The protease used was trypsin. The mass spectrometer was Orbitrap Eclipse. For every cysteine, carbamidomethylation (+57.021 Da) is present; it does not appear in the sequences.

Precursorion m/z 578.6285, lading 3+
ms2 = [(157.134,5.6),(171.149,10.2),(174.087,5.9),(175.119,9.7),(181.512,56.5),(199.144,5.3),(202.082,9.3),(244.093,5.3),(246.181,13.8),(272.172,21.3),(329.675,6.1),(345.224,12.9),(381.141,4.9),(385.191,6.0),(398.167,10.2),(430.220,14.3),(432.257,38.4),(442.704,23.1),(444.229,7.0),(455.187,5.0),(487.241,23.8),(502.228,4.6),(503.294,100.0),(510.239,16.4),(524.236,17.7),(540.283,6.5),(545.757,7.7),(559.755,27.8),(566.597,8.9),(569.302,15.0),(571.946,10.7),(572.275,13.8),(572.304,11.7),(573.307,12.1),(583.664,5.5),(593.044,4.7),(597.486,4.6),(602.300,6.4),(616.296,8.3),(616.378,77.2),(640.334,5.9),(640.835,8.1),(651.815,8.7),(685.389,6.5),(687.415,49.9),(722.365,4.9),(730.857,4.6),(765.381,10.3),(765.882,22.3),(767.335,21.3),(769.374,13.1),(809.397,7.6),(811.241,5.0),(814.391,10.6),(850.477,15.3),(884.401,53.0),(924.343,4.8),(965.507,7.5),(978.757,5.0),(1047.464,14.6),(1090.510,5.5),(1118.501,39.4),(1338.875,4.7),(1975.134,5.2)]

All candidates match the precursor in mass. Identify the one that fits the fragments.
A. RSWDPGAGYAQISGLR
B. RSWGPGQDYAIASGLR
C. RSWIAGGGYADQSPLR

Answer: B
The number of matched b and y ions is 5 for A, 20 for B and 2 for C.

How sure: firm, 99%
Ions assigned:
175.12 y1
345.22 y3
432.26 y4
503.29 y5
616.38 y6
687.42 y7
850.48 y8
965.51 y9
430.22 b3
487.24 b4
769.37 b7
385.19 b7²⁺
884.40 b8
442.70 b8²⁺
1047.46 b9
524.24 b9²⁺
1118.50 b10
559.76 b10²⁺
616.30 b11²⁺
651.82 b12²⁺
1090.51 a10
244.09 QD internal
398.17 PGQD internal